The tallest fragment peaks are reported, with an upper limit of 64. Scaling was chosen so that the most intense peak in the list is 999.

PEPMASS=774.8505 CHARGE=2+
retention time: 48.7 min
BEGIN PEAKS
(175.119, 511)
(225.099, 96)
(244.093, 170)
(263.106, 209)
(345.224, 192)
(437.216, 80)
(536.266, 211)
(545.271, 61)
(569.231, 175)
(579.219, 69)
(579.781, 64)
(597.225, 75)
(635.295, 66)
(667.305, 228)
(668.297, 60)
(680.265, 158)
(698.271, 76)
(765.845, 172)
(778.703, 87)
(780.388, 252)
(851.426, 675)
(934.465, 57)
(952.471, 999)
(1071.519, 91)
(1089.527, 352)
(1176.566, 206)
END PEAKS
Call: AGDESHTALTEFDR, 99%
Modified residues: none
Calculated monoisotopic mass: 1547.6852 Da
Precursor error: +0.8 ppm
Bond coverage: 9 of 13
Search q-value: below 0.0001
Neutral mass: 1547.686 Da
Stretches of unproven order: A1-D3, T10-E11, F12-D13
Annotated peaks: 952.471 [y8], 851.426 [y7], 175.119 [y1], 1089.527 [y9], 780.388 [y6], 667.305 [y5], 536.266 [y9-H2O^2], 1176.566 [y10], 569.231 [a6], 765.845 [precursor-H2O^2], 244.093 [b3], 680.265 [b7-H2O], 225.099 [int(SH)], 1071.519 [y9-H2O], 437.216 [y3], 698.271 [b7], 597.225 [b6], 579.219 [b6-H2O], 579.781 [y10-H2O^2], 545.271 [y9^2], 934.465 [y8-H2O]

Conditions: The sample was sourced from Cajanus cajan. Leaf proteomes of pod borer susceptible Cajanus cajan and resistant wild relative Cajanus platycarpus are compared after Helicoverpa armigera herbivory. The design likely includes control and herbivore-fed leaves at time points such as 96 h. Protein cleavage by trypsin. MS instrument: Q Exactive HF.